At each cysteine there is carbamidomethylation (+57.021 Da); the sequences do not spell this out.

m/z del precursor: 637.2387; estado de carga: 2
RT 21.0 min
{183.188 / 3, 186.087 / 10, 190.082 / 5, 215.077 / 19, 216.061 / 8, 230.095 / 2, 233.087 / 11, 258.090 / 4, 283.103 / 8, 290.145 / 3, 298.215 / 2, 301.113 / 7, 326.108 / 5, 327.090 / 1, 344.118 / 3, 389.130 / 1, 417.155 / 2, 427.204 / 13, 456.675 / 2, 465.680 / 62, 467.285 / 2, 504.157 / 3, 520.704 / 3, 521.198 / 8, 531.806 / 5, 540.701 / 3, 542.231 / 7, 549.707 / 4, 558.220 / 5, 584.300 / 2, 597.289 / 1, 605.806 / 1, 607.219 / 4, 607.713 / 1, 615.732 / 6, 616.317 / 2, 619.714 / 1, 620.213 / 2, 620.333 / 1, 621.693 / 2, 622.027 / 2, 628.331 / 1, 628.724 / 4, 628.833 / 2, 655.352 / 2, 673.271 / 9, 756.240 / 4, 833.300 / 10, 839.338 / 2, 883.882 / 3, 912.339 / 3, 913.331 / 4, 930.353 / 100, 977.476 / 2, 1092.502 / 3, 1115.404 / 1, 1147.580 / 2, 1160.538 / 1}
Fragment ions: 290.15 y2, 427.20 y3, 542.23 y4, 673.27 y5, 833.30 y6, 417.16 y6^2, 930.35 y7, 465.68 y7^2, 558.22 y9^2, 216.06 b2, 344.12 b3, 912.34 y7-H2O, 913.33 y7-NH3, 456.68 y7-H2O^2, 520.70 y8-H2O^2, 521.20 y8-NH3^2, 549.71 y9-NH3^2, 326.11 b3-H2O, 327.09 b3-NH3, 628.72 p-NH3^2, 186.09 GQ internal, 230.10 PC-CO internal, 258.09 PC internal, 389.13 PCM internal, 504.16 PCMD internal, 756.24 PCMDHD internal
Peptide: [Carbamyl]-DGQPCMDHDR, probability 0.99
Modified residues: carbamylation on the N-terminus; Chemical formula: C47H72N18O20S2; Precursor error: +1.3 ppm; Protein: Leucine--tRNA ligase, cytoplasmic (LARS1, Q9P2J5); Position in protein: 244-253

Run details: Source organism: Homo sapiens. The peptides come from proteins digested with trypsin. The peptide ions were fragmented by HCD.